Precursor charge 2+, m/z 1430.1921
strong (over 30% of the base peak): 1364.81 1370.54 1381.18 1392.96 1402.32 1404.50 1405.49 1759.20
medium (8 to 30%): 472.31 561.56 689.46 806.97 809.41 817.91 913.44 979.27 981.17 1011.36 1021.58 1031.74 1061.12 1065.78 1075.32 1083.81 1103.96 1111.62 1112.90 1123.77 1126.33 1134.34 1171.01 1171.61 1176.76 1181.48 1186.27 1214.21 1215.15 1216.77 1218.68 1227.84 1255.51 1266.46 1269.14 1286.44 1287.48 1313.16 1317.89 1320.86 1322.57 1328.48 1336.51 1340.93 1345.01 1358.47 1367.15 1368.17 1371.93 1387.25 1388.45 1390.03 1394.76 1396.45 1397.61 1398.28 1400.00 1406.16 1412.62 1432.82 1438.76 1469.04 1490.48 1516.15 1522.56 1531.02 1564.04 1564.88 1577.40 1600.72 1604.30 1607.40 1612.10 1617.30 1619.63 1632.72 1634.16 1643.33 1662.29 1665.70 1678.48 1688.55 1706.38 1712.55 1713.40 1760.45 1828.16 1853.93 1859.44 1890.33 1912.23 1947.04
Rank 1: APADSTLEQSTPEQSVDQTTIVDLGEK
ID confidence: highly likely, 90%
Modified residues: none; Calculated mass: 2858.3669 Da; Error: +1.0 ppm; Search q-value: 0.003; Source protein: Uncharacterized protein (SELMODRAFT_443333, D8S0I6); Residues: 2168-2194; Protein's organism: Selaginella moellendorffii; Order not shown by the fragments: P2-Q9, S10-T11, P12-Q14, D17-K27
Peak annotations:
913.44: b9
1181.48: b12-NH3
1218.68: y11
1317.89: y12
1394.76: y26^2
1404.50: y13
1405.49: y13 iso1
1438.76: b14-NH3
1759.20: y16
1947.04: y18

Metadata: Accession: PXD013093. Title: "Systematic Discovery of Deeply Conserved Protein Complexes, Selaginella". Sampled organism(s): Selaginella moellendorffii. Conditions of this sample: run type: fraction series; material: green tissue; extract: native protein extract, size exclusion chromatography; fraction: SEC fraction 06. The digestion used trypsin. What were the spectra measured on? Orbitrap Fusion Lumos. Fragment tolerance: 0.5 m/z.